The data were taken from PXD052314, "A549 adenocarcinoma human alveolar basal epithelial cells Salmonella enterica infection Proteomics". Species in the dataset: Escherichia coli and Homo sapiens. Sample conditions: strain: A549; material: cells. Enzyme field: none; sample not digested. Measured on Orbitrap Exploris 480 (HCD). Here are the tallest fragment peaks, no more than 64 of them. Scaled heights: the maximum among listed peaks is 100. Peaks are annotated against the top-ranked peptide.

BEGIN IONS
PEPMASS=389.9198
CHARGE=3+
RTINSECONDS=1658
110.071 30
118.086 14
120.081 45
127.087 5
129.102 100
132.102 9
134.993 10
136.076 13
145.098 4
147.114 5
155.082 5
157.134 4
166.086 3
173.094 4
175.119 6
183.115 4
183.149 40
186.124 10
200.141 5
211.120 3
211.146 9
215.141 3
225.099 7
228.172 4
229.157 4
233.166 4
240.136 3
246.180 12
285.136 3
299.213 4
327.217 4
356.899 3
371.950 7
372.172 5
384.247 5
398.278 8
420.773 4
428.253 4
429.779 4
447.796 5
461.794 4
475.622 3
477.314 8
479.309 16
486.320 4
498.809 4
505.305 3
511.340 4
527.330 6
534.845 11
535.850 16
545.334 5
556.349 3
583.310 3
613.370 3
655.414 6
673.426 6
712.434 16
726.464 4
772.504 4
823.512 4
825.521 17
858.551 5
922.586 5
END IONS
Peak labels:
y1: 118.086
y2: 246.180
y5: 545.334
y6: 673.426
y7: 772.504
y9++: 479.309
y10++: 535.850
b2: 211.146
b8: 823.512
b9: 922.586
b9++: 461.794
y2-H2O: 228.172
y2-NH3: 229.157
y4-H2O: 398.278
y6-H2O: 655.414
y10-NH3++: 527.330
b5-H2O: 477.314
a2: 183.149
p-NH3+++: 384.247
internal-VKEA: 428.253
Best match: PLGKVKEAVKV
Reliability: 99%
Modified residues: none
Chemical formula: C54H98N14O14
Calculated monoisotopic mass: 1166.7387 Da
Precursor error: -1.0 ppm
Bond coverage: 8 of 10
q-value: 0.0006
Order not shown by the fragments: G3-K4, E7-A8